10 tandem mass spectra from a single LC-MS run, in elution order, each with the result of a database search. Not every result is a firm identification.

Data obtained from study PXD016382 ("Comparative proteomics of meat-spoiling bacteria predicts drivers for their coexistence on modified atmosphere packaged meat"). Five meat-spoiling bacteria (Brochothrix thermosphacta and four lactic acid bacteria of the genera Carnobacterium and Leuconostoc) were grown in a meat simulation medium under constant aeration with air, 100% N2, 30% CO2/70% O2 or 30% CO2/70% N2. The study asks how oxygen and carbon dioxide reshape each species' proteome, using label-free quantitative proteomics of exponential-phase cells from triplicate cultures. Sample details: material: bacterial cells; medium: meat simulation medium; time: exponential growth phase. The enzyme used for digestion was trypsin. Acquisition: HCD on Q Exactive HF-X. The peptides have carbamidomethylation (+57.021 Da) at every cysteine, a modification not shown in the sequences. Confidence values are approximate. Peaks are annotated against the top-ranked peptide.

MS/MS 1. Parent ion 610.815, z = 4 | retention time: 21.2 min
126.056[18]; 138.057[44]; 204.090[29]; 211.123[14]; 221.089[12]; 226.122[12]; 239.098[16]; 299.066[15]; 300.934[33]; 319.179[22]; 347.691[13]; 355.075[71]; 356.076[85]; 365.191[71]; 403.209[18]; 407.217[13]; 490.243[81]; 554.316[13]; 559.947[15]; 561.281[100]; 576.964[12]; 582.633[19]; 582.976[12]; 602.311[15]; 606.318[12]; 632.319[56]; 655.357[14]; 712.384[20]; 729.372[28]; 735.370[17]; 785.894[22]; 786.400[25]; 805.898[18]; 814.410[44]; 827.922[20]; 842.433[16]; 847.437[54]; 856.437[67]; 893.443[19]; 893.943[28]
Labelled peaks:
  211.123 b2-NH3+
  226.122 internal PQ
  319.179 b6-H2O++
  347.691 b7-H2O++
  365.191 y7++
  403.209 y3+
  407.217 b8++
  490.243 y4+
  554.316 b5+
  561.281 y5+
  576.964 y17+++
  606.318 b12-NH3++
  632.319 y6+
  655.357 b6+
  712.384 b7+
  729.372 y7+
  735.370 y14++
  785.894 y15++
  786.400 y8+
  805.898 y16-NH3++
  814.410 y16++
  827.922 b16++
  847.437 b17-H2O++
  856.437 b17++
  893.443 y18++
  893.943 y18++ isotope
Likeliest peptide: ARPQTTGTGTTRPQSNGPAASNNR [high, 90%]
Mods: none; Stretches of unproven order: A1-T5, T11-N16, N22-R24

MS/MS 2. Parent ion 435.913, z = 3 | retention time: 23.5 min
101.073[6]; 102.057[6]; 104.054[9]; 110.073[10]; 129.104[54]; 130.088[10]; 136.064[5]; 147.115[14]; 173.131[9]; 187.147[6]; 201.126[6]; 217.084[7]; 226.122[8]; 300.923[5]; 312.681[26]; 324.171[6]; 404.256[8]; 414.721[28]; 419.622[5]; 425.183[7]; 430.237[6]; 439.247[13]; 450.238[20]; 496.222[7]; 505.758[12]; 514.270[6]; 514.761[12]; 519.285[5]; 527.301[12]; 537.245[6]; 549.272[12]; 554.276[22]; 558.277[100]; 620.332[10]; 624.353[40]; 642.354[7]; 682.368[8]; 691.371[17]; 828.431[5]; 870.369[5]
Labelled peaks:
  101.073 immonium Q
  312.681 y6++
  430.237 prec-NH3+++
  439.247 b4+
  450.238 internal PVN(-nh3)GV
  527.301 y5+
  537.245 b5-NH3+
  554.276 b5+
  624.353 y6+
  682.368 b6+
Likeliest peptide: RGPQDKPVN(-nh3)GVR [very low, 35%]; or something unlisted [moderate, 65%]

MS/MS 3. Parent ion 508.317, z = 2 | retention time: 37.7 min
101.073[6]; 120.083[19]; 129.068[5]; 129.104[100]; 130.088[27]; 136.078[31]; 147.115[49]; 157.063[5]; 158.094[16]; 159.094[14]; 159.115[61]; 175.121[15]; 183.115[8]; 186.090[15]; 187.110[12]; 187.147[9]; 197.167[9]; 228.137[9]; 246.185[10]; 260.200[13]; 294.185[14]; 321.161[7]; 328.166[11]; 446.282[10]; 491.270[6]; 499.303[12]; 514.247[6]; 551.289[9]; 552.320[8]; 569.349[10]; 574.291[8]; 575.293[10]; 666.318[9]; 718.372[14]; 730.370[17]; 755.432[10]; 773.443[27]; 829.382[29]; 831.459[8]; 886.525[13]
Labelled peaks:
  129.104 y1-H2O+
  130.088 y1-NH3+
  147.115 y1+
  159.094 immonium W
  260.200 y2+
  328.166 internal NNV
  446.282 y3+
  499.303 prec-NH3++
  514.247 internal NNVW
  552.320 b5-NH3+
  569.349 b5+
  755.432 b6+
  773.443 y6+
  886.525 y7+
Likeliest peptide: KINNVWIK selected as M+1 [very high, 99%]
Mods: none; Stretches of unproven order: N3-V5

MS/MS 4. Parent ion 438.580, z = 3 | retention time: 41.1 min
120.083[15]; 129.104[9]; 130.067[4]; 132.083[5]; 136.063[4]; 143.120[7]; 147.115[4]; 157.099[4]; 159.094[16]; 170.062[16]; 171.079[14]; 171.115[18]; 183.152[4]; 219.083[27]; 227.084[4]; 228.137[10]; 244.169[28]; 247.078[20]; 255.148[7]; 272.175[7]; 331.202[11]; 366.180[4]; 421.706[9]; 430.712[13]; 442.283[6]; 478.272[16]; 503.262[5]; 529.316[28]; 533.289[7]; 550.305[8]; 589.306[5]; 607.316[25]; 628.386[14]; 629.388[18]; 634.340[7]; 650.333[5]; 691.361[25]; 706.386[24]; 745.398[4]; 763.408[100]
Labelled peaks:
  120.083 immonium F
  129.104 y1-H2O+
  147.115 y1+
  366.180 b3+
  503.262 y4+
  550.305 b5+
  607.316 y10++
  650.333 y5+
  763.408 y6+
Likeliest peptide: VHEIALFNQNK selected as M+1 [very high, 99%]
Mods: none; Stretches of unproven order: H2-E3, I4-A5, N8-N10

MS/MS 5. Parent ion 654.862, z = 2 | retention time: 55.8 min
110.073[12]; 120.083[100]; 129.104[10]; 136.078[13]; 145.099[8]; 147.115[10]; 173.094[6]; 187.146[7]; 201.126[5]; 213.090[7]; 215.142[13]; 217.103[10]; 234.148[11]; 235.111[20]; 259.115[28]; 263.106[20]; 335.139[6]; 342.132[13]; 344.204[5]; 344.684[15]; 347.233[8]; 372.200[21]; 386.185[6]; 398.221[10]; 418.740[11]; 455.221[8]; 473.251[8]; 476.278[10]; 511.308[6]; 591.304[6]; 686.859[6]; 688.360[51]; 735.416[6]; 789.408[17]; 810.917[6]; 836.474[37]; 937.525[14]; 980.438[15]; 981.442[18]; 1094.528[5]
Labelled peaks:
  110.073 immonium H
  129.104 y1-H2O+
  147.115 y1+
  259.115 b2+
  344.204 a3+
  372.200 b3+
  398.221 y3+
  418.740 y7++
  473.251 b4+
  511.308 y4+
  836.474 y7+
  937.525 y8+
Likeliest peptide: (fo)-MVLTPLDIHNK [high, 85%]; or something unlisted [very low, 15%]
Mods: formylation on the N-terminus; Stretches of unproven order: M1-V2, P5-D7, H9-N10

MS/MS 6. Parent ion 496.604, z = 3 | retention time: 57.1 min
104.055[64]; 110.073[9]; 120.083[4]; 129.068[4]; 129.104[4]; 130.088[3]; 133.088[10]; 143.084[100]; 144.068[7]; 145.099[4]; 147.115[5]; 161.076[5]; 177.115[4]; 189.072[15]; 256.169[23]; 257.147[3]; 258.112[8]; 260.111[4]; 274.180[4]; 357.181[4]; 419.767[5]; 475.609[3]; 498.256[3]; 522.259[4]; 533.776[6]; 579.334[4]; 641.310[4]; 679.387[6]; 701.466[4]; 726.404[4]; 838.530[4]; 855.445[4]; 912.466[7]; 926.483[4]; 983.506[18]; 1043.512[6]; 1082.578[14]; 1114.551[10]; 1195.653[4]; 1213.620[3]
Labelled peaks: -
Likeliest peptide: unassigned

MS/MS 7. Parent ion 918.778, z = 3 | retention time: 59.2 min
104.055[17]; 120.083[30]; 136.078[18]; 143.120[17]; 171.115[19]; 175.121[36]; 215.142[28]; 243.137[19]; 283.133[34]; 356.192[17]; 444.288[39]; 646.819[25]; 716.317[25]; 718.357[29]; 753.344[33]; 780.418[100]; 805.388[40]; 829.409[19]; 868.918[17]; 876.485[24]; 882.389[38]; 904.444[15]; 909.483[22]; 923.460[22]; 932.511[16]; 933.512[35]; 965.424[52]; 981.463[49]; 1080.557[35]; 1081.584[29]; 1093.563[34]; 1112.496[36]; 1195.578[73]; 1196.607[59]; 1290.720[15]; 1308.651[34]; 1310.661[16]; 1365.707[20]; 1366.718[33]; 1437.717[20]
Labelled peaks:
  120.083 immonium F
  175.121 y1+
  716.317 b7+
  718.357 y7+
  805.388 y8+
  829.409 b8+
  965.424 y9+
  1112.496 y10+
Likeliest peptide: EDSDIGVIILTGAGDNAFCSGGDQSVR selected as M+1 [high, 90%]
Mods: only the fixed ones; Stretches of unproven order: E1-V7, I9-A17, G21-V26

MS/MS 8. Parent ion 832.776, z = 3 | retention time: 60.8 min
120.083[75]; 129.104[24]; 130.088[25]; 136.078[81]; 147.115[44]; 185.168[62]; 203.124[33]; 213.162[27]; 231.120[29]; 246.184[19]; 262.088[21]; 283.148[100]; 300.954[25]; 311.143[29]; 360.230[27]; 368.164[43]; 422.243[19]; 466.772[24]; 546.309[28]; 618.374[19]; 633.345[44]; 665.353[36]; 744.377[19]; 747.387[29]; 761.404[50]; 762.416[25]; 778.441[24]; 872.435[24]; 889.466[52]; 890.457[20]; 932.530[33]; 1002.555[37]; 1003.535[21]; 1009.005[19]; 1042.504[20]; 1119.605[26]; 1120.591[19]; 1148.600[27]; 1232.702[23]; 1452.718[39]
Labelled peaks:
  120.083 immonium F
  129.104 y1-H2O+
  130.088 y1-NH3+
  136.078 immonium Y
  147.115 y1+
  246.184 y2+
  262.088 internal NM(ox)
  283.148 a2+
  311.143 b2+
  360.230 y3+
  368.164 b3+
  546.309 y4+
  633.345 y5+
  665.353 b12-NH3++
  744.377 y6-NH3+
  747.387 b13++
  761.404 y6+
  872.435 y7-NH3+
  889.466 y7+
  1002.555 y8+
  1119.605 b10+
Likeliest peptide: FYGILTHSSLLNM(ox)LQQSWNVK selected as M+1 [very high, 99%]
Mods: oxidation on M13; Stretches of unproven order: F1-Y2, I4-L10, L11-M13

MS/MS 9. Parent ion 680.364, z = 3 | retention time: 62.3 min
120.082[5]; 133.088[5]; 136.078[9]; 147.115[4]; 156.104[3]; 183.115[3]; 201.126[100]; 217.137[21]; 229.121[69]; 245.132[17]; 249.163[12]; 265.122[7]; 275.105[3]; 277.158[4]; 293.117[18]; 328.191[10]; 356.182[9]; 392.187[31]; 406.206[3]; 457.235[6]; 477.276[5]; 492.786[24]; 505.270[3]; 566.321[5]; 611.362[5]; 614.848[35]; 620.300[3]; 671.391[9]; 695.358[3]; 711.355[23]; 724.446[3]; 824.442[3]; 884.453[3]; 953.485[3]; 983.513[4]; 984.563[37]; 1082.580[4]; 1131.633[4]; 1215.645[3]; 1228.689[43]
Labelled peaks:
  120.082 immonium F
  183.115 b2-H2O+
  201.126 b2+
  356.182 y5++
  711.355 y5+
  824.442 y6+
  953.485 y7+
  1215.645 b11+
Likeliest peptide: LSMLDKIDGLELP(ox)FFER [very low, 35%]; or something unlisted [moderate, 65%]

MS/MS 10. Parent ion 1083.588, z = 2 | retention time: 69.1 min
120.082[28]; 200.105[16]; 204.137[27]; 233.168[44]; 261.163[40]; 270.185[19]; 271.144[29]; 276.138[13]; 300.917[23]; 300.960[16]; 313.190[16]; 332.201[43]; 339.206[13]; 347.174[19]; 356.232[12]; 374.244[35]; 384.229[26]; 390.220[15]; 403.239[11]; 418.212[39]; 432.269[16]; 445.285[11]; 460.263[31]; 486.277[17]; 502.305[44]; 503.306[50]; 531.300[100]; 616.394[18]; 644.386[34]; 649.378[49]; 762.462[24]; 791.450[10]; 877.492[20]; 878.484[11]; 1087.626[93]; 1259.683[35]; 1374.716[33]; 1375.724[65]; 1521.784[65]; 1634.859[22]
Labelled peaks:
  120.082 immonium F
  200.105 internal AAG
  204.137 y2+
  233.168 a2+
  261.163 b2+
  271.144 internal AAGA
  276.138 internal FGA
  313.190 internal IAAG
  332.201 b3+
  356.232 y4-H2O+
  374.244 y4+
  403.239 b4+
  432.269 a5+
  445.285 y5+
  460.263 b5+
  502.305 y6+
  503.306 a6+
  531.300 b6+
  616.394 a7+
  644.386 b7+
  649.378 y7+
  762.462 y8+
  791.450 b8+
  877.492 y9+
  1087.626 y11+
  1259.683 y13+
  1374.716 y14+
  1375.724 y14+ isotope
  1521.784 y15+
  1634.859 y16+
Likeliest peptide: FIAAGAIFDGDPIDIFGAGIGK selected as M+1 [very high, 99%]
Mods: none; Stretches of unproven order: F1-I2, G10-D11, P12-I13, G19-I20, G21-K22